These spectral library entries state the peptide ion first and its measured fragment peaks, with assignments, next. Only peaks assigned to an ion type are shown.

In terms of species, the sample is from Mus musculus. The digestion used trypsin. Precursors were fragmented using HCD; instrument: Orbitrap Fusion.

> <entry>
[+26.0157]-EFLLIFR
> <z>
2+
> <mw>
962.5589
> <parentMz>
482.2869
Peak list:
• 112.087 | 11 (R-17 immonium)
• 120.081 | 155 (F immonium)
• 128.070 | 88 (a1)
• 158.092 | 55 (y1-17)
• 175.119 | 253 (y1)
• 199.180 | 93 (LL-28 internal)
• 227.176 | 147 (LL internal)
• 233.165 | 47 (FL-28 internal)
• 261.160 | 48 (FL internal)
• 275.139 | 999 (a2)
• 285.124 | 28 (b2-18)
• 303.135 | 328 (b2)
• 305.161 | 232 (y2-17)
• 322.188 | 115 (y2)
• 340.260 | 28 (LLI internal)
• 374.244 | 11 (FLL internal)
• 388.223 | 11 (a3)
• 416.219 | 37 (b3)
• 418.246 | 62 (y3-17)
• 435.272 | 216 (y3)
• 531.329 | 25 (y4-17)
• 548.355 | 455 (y4)
• 644.413 | 15 (y5-17)
• 661.439 | 485 (y5)
• 808.506 | 13 (y6)
Probability: 90%

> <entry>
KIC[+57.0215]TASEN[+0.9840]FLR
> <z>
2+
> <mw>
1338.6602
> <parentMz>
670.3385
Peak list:
• 120.080 | 108 (F immonium)
• 133.044 | 50 (C(cam) immonium)
• 158.092 | 45 (y1-17)
• 175.119 | 289 (y1)
• 214.196 | 57 (a2)
• 224.178 | 78 (b2-18)
• 242.186 | 106 (b2)
• 435.273 | 999 (y3)
• 550.294 | 220 (y4)
• 766.375 | 193 (y6)
• 837.408 | 228 (y7)
• 938.453 | 318 (y8)
• 1081.466 | 108 (y9-17)
• 1098.489 | 697 (y9)
• 1211.564 | 236 (y10)
Probability: 99%